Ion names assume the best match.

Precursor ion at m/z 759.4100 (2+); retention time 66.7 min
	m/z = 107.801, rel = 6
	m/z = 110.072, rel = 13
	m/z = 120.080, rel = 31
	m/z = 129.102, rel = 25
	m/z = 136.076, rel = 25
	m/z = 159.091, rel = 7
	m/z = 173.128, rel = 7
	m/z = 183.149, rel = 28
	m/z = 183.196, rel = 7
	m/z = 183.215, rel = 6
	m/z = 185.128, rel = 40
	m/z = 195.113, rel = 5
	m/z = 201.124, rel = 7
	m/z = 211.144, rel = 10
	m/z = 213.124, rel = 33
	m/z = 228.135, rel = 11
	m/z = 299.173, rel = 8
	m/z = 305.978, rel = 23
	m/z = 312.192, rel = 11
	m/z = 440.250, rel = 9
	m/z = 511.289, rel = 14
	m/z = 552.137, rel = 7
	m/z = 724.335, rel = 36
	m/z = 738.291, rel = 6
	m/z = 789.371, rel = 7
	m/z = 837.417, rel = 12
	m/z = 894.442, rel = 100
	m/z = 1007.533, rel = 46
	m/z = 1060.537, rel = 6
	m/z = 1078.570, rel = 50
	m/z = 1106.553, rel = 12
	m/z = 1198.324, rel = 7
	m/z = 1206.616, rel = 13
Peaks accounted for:
- immonium F, 120.08
- internal LS-CO, 173.13
- a(2), 185.13
- b(2)-H2O, 195.11
- internal LS, 201.12
- b(2), 213.12
- internal VQ, 228.14
- internal VQA, 299.17
- b(3), 312.19
- b(4), 440.25
- b(5), 511.29
- y(6), 724.34
- y(7), 837.42
- y(8), 894.44
- y(9), 1007.53
- y(10)-H2O, 1060.54
- y(10), 1078.57
- y(11), 1206.62
ID: [+42.0106]-GLVQALGLSNFNSR (80%) or anything else (20%)

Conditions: The sample originates from Homo sapiens. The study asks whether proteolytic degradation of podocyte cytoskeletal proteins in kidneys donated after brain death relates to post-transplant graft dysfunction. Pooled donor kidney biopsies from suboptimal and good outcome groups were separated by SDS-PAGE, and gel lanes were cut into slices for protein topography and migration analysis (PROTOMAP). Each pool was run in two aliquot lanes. Sample details: run type: fraction series; material: kidney cortex biopsy, pooled; fraction: gel slice 16. Digestion was done with trypsin. Run on Q Exactive HF.